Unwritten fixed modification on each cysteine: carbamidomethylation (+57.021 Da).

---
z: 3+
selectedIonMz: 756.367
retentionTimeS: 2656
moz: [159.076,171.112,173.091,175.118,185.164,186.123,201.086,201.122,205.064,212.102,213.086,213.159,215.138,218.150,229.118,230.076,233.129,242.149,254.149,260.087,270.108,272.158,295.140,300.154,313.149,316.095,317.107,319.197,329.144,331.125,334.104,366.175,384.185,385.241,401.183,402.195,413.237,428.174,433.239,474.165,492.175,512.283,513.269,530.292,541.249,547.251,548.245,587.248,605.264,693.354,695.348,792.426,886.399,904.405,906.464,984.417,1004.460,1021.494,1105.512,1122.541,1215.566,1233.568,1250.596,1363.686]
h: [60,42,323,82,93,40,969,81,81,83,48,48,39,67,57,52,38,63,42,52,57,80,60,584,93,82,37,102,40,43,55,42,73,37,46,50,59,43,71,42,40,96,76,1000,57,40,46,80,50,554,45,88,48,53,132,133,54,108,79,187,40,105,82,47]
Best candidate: AEVLGTEGM[+15.9949]IQTDNVYPNTAK, probability 99%
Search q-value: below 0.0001
Species: Phaeodactylum tricornutum
Observed mass: 2266.079 Da
Stretches of unproven order: A1-E2, G5-M9, A20-K21
Explained peaks:
530.292	y(5)
201.086	b(2)
300.154	b(3)
693.354	y(6)
173.091	a(2)
1122.541	y(10)
906.464	y(8)
1021.494	y(9)
1233.568	y(11)-NH3
319.197	y(3)
512.283	y(5)-H2O
313.149	int(PNT)
185.164	int(VL-CO)
792.426	y(7)
212.102	int(PN)
316.095	int(EGM[+15.9949]-H2O)
1250.596	y(11)
205.064	int(GM[+15.9949])
201.122	y(2)-NH3
272.158	a(3)
1105.512	y(10)-NH3
513.269	y(5)-NH3
384.185	int(PNTA)
433.239	y(4)
218.150	y(2)
242.149	int(IQ)
295.140	int(PNT-H2O)
159.076	int(GT)
413.237	b(4)
229.118	int(EV)
334.104	int(EGM[+15.9949])
1004.460	y(9)-NH3
904.405	b(9)
230.076	int(DN)
213.159	int(VL)
886.399	b(9)-H2O
1363.686	y(12)
331.125	int(TDN)
171.112	int(LG)
329.144	int(DNV)
385.241	a(4)

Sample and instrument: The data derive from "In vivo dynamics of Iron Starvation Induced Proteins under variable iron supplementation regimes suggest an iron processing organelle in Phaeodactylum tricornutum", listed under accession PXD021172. In terms of species, the sample is from Phaeodactylum tricornutum. Digested with trypsin. The instrument used was Q Exactive Plus.